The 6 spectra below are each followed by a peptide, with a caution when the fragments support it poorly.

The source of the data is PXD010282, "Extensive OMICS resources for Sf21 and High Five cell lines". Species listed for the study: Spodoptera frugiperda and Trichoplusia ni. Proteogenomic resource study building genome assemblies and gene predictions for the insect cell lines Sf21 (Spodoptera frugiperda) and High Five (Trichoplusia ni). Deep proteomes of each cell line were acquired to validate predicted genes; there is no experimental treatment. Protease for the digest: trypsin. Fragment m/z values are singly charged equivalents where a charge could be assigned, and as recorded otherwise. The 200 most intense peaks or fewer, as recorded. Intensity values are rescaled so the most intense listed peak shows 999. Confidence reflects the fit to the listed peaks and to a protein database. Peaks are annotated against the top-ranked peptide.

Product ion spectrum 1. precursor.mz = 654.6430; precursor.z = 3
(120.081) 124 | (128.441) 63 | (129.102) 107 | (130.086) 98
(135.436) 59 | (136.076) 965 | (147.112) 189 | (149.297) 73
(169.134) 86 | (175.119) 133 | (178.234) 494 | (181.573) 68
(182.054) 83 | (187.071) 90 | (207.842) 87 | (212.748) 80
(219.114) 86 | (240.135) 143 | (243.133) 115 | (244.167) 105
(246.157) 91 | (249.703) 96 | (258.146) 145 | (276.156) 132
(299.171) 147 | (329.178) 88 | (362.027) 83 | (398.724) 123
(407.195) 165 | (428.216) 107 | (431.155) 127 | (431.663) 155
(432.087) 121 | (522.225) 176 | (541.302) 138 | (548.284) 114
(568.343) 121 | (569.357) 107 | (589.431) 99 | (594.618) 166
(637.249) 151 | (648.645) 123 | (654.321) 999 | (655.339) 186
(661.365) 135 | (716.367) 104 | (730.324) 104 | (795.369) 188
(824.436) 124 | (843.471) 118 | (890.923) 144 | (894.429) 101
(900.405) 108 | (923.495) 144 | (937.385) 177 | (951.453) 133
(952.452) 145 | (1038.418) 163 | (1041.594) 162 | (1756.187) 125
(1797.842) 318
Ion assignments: no assignments
Putative peptide: no confident match
Precursor neutral mass: 1960.907 Da

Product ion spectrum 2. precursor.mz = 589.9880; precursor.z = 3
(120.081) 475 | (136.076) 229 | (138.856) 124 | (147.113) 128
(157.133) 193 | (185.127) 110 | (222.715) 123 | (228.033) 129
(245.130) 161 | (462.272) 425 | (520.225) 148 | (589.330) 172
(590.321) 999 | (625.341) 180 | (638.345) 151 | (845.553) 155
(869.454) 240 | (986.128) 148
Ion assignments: 120.081: immonium F | 136.076: immonium Y | 147.113: y1 | 157.133: a2 | 185.127: b2 | 245.130: internal FP | 462.272: y4 | 625.341: y5 | 869.454: y7
Putative peptide: ALFPPLPYPFYPFAK
Estimated probability: 90%
Molecular formula: C94H126N16O18 | Precursor neutral mass: 1766.942 Da

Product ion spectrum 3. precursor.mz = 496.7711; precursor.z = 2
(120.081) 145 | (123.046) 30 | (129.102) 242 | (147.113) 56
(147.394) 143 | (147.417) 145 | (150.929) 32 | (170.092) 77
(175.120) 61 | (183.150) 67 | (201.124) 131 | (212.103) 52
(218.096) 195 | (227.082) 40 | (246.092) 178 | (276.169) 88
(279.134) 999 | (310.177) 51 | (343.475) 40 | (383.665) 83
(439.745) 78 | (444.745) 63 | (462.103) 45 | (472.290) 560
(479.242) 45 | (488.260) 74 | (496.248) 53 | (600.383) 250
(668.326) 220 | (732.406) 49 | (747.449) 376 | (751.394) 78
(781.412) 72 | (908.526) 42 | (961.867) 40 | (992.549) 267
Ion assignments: 120.081: immonium F | 175.120: y1 | 218.096: a2 | 246.092: b2 | 439.745: y7²⁺ | 472.290: y4 | 488.260: precursor-NH3²⁺ | 600.383: y5 | 747.449: y6
Putative peptide: NMFKPSIR
Estimated probability: 90%
Molecular formula: C44H73N13O11S | Precursor neutral mass: 991.528 Da

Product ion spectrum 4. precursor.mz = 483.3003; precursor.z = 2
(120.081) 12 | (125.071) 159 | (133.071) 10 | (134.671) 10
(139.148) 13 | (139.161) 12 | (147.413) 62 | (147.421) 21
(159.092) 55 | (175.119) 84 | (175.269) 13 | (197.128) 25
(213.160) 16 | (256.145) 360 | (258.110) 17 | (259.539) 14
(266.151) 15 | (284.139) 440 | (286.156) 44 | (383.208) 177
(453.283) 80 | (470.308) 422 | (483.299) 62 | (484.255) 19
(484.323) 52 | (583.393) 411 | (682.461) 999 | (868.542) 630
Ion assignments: no assignments
Putative peptide: unknown
Precursor neutral mass: 964.586 Da

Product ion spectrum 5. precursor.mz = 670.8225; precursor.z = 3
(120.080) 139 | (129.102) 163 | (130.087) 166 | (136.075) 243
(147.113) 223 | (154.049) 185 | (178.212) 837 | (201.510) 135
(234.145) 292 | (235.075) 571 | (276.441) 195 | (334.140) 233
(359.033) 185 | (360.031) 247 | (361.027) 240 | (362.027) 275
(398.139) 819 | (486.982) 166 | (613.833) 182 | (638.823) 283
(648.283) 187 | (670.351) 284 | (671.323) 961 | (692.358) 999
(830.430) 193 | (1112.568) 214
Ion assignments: no assignments
Putative peptide: no peptide assigned
Precursor neutral mass: 2009.446 Da

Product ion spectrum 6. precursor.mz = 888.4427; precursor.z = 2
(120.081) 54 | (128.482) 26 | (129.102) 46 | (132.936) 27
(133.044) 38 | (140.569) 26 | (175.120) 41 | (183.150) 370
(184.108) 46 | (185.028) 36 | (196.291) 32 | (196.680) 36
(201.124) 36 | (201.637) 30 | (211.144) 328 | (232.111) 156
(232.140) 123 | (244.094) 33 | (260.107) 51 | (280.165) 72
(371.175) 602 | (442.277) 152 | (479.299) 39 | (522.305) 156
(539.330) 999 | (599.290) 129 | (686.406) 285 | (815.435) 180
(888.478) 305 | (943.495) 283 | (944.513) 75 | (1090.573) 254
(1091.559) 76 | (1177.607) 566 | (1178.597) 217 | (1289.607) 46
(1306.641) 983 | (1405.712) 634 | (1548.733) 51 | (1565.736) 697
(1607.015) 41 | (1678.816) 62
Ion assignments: no assignments
Putative peptide: unknown
Precursor neutral mass: 1774.871 Da